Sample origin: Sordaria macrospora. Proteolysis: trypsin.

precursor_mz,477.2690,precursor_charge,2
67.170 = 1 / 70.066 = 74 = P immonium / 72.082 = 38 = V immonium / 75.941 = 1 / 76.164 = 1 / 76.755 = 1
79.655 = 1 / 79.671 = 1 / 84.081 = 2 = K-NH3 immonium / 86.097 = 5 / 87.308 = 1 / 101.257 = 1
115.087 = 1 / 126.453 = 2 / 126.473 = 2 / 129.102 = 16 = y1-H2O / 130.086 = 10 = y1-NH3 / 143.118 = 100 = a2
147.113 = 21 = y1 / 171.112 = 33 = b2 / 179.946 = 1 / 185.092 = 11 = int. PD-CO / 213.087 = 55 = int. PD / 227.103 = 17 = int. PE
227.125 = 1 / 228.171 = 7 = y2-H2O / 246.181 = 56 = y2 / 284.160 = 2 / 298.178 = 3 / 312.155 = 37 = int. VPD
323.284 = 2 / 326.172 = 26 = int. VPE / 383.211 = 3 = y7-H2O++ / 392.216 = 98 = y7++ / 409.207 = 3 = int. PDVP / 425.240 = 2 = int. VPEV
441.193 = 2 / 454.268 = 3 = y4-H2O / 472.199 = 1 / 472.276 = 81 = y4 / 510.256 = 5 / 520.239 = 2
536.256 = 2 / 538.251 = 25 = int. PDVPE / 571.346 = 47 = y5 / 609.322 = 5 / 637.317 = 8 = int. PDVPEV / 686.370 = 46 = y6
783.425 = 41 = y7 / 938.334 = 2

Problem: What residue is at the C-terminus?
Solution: That is lysine (K).

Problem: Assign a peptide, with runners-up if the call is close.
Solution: AVPDVPEVK
Probability: 0.99

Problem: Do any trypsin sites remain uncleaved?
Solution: None present.

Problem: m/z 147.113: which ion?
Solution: m/z 147.113 corresponds to y1, i.e. the last residue (K), charge 1+.

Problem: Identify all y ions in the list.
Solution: y1, y2, y4, y5, y6 and y7.

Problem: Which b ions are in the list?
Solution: b2.